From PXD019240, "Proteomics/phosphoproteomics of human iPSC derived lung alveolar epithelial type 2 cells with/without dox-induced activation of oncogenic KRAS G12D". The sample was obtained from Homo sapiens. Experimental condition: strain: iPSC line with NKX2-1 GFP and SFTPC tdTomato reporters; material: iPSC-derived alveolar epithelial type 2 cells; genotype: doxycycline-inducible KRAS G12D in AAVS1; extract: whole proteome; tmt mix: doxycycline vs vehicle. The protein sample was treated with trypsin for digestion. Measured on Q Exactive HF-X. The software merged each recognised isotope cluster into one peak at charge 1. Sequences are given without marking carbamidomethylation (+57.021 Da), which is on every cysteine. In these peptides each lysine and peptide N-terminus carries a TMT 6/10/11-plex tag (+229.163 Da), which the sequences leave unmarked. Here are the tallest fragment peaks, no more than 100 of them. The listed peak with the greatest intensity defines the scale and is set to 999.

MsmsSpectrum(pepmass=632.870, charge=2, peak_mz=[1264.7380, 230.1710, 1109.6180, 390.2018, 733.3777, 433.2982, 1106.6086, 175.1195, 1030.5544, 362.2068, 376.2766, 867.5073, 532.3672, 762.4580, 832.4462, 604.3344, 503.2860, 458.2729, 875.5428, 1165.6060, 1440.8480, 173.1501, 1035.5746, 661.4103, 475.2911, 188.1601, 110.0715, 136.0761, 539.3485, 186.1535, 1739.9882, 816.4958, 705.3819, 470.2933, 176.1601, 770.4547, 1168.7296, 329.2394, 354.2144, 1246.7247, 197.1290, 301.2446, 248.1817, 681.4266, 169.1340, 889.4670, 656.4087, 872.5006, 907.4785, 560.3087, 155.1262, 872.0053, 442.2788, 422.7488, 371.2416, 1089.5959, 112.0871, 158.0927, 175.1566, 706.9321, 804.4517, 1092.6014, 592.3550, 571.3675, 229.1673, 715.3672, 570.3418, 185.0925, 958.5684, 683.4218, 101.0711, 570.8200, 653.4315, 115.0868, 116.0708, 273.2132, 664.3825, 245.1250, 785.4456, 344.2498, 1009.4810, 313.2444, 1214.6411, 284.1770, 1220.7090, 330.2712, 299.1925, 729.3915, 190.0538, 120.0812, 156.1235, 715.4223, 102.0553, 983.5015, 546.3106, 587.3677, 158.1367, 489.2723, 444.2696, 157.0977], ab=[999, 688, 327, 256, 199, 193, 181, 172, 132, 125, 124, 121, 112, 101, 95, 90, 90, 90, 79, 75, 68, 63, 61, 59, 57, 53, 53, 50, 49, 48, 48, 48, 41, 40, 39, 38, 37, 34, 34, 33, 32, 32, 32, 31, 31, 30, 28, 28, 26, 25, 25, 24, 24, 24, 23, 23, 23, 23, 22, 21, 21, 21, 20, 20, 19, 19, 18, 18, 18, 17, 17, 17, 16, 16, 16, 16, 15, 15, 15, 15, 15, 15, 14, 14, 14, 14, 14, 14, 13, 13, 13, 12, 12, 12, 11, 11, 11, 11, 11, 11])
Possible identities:
1. CLTEVGK | 99%
Molecular formula: C49[13C]8H99N11[15N]2O16S | Calculated mass: 1263.7263 Da | Matched intensity: 54% | Bonds covered: 6 of 6 | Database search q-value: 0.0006 | Protein: U3 small nucleolar ribonucleoprotein protein MPP10 (MPHOSPH10, O00566) | Precursor neutral mass: 1263.725 Da | Order not fixed by the main ion series: none
Peaks accounted for:
mz,ion
1264.7380,parent
230.1710,cleaved tag
390.2018,b1
733.3777,b4
433.2982,y2
362.2068,a1
376.2766,y1
532.3672,y3
762.4580,y5
832.4462,b5
604.3344,b3
503.2860,b2
875.5428,y6
661.4103,y4
475.2911,a2
705.3819,a4
889.4670,b6
804.4517,a5
715.3672,b4-H2O
102.0553,imm. E